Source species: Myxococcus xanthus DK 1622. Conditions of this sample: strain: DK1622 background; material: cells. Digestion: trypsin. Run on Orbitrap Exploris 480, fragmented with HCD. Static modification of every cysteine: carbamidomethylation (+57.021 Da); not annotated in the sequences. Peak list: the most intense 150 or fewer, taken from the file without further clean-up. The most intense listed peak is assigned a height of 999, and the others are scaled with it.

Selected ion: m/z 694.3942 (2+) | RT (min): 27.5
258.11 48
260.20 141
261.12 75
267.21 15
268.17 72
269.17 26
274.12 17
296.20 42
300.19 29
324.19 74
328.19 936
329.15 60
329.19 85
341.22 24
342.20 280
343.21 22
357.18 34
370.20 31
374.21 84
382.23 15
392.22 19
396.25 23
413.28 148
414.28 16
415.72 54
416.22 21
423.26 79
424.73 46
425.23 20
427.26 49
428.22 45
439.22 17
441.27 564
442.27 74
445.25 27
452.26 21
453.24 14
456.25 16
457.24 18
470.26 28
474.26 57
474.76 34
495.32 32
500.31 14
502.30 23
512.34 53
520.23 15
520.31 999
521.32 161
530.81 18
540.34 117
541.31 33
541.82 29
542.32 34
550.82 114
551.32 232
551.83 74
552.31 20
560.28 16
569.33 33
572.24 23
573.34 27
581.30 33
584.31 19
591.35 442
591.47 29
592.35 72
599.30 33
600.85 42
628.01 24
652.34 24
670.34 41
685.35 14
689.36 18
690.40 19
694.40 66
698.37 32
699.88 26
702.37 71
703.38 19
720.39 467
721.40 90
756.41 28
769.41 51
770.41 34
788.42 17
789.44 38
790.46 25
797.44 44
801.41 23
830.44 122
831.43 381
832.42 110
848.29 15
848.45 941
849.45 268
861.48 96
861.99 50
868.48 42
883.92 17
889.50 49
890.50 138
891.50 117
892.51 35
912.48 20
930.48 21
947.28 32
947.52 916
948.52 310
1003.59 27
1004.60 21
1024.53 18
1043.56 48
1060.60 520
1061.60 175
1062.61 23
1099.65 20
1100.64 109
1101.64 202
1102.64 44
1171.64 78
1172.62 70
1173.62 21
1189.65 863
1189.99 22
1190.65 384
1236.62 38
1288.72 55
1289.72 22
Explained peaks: 260.20 (y2 +LK), 423.26 (y3 +Y), 520.31 (y4 +P), 591.35 (y5 +A), 720.39 (y6 +E), 848.45 (y7 +Q), 424.73 (y7^2), 947.52 (y8 +V), 474.26 (y8^2), 1060.60 (y9 +L), 530.81 (y9^2), 1189.65 (y10 +E), 1288.72 (y11 +V), 328.19 (b3 +VVE), 441.27 (b4 +L), 540.34 (b5 +V), 797.44 (b7 +QE), 868.48 (b8 +A), 502.30 (y4-H2O), 830.44 (y7-H2O), 831.43 (y7-NH3), 415.72 (y7-H2O^2), 416.22 (y7-NH3^2), 1171.64 (y10-H2O), 1172.62 (y10-NH3), 300.19 (a3), 413.28 (a4), 512.34 (a5), 694.40 (prec^2), 258.11 (QE internal), 261.12 (PY internal), 324.19 (VEL-H2O internal), 329.15 (QEA internal), 341.22 (LVQ internal), 342.20 (VEL internal), 357.18 (VQE internal), 374.21 (PYL internal), 428.22 (VQEA internal), 445.25 (APYL internal), 470.26 (ELVQ internal), 329.19 (b3+i), 343.21 (VEL internal+i), 414.28 (a4+i), 425.23 (y7^2+i), 442.27 (b4+i), 474.76 (y8^2+i), 521.32 (y4+i), 592.35 (y5+i), 721.40 (y6+i), 849.45 (y7+i), 948.52 (y8+i), 1061.60 (y9+i), 1062.61 (y9+2i), 1173.62 (y10-NH3+i), 1190.65 (y10+i), 1289.72 (y11+i)
Match: VVELVQEAPYLK (very strong)
Modifications: none; Formula: C65H106N14O19; Mass error: -1.5 ppm; Matched intensity: 78%; Bond coverage: 10 of 11; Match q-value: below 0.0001; Measured neutral mass: 1386.774 Da; Residues the ladder does not order: L11-K12